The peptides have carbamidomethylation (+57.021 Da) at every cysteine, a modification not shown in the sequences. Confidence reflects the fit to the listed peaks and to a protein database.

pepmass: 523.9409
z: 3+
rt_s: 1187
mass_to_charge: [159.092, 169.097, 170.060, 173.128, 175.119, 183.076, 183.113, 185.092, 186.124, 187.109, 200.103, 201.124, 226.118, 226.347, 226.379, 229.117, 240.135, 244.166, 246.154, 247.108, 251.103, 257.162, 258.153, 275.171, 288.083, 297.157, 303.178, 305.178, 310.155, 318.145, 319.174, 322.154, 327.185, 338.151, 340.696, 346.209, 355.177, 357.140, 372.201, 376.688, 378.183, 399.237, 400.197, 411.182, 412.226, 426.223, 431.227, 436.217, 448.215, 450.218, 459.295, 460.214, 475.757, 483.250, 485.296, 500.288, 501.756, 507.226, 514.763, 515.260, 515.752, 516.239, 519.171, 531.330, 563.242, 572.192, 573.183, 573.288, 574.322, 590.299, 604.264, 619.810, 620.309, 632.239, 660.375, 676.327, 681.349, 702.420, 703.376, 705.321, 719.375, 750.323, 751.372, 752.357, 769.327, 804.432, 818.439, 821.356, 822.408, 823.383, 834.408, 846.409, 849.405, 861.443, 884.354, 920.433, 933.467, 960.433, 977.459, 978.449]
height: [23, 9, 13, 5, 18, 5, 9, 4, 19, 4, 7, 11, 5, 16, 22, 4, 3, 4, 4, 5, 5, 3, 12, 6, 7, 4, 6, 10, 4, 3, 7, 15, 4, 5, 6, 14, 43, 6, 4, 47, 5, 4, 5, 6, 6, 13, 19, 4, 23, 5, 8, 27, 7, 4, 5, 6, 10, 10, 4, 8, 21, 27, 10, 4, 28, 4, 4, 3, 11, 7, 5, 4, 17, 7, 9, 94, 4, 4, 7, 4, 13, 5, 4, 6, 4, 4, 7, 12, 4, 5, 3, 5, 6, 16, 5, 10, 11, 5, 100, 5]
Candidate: RLETHDVVIECAK
ID confidence: confident
Other candidates: none close
Elemental formula: C66H112N20O22S
Error: +1.8 ppm
Matched intensity: 16%
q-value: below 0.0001
From protein: Hamartin (TSC1, Q92574)
Protein positions: 249-261
Neutral mass: 1568.801 Da
Order taken from the database: R1-E3, C11-K13
Assignments:
- 201.124: y2-NH3
- 319.174: b5++
- 376.688: b6++
- 378.183: y3
- 399.237: b3
- 426.223: b7++
- 475.757: b8++
- 483.250: b4-NH3
- 500.288: b4
- 507.226: y4
- 620.309: y5
- 719.375: y6
- 752.357: b6
- 818.439: y7
- 834.408: b7-NH3
- 933.467: y8

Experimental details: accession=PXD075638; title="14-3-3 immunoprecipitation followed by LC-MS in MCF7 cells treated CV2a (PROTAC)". Biological source: Homo sapiens. Sample conditions: strain: MCF7; material: cells; extract: pan-14-3-3 immunoprecipitation. For digestion, trypsin was used. Tandem mass spectra were obtained on Orbitrap Exploris 480 by means of HCD fragmentation.